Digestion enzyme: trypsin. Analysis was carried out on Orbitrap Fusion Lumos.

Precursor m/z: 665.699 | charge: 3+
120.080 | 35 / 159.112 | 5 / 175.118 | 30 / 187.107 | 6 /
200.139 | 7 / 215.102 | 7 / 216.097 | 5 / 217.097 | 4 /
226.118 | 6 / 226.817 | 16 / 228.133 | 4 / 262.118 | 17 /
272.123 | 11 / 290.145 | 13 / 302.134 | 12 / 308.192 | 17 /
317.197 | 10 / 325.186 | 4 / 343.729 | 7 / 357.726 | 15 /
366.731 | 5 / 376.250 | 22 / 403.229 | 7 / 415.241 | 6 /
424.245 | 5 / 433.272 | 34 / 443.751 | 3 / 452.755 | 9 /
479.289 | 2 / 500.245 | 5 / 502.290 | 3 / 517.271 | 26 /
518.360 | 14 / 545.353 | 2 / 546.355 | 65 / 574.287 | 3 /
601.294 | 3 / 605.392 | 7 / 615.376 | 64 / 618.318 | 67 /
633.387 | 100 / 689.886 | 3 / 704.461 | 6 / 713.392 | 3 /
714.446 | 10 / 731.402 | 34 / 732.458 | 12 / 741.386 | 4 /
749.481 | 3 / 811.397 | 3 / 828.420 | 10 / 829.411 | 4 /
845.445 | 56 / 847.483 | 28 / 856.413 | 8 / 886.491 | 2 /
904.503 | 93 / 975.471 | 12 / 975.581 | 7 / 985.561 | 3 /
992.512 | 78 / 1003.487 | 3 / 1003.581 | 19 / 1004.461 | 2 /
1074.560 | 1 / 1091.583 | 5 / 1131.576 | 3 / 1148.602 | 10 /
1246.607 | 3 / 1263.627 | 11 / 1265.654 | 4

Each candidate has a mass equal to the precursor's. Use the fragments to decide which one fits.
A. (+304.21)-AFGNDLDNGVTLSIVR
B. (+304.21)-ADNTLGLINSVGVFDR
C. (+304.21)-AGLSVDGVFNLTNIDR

(C)
Matched b and y ions per candidate: 2 for A, 3 for B and 19 for C.

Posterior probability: 0.99
Matched peaks: 120.080 = immonium F, 159.112 = int SV-CO, 175.118 = y1, 187.107 = int SV, 200.139 = int NL-CO, 215.102 = int VD, 216.097 = int TN, 228.133 = int NL, 262.118 = int FN, 272.123 = int VDG, 290.145 = y2, 302.134 = int SVD, 376.250 = b1, 403.229 = y3, 433.272 = b2, 500.245 = y4-NH3, 517.271 = y4, 518.360 = a3, 546.355 = b3, 601.294 = y5-NH3, 605.392 = a4, 615.376 = b4-H2O, 618.318 = y5, 633.387 = b4, 704.461 = a5, 713.392 = y6-H2O, 714.446 = b5-H2O, 731.402 = y6, 732.458 = b5, 828.420 = y7-NH3, 845.445 = y7, 847.483 = b6, 886.491 = b7-H2O, 904.503 = b7, 975.581 = a8, 985.561 = b8-H2O, 992.512 = y8, 1003.581 = b8, 1074.560 = y9-NH3, 1091.583 = y9, 1131.576 = y10-NH3, 1148.602 = y10, 1246.607 = y11-NH3, 1263.627 = y11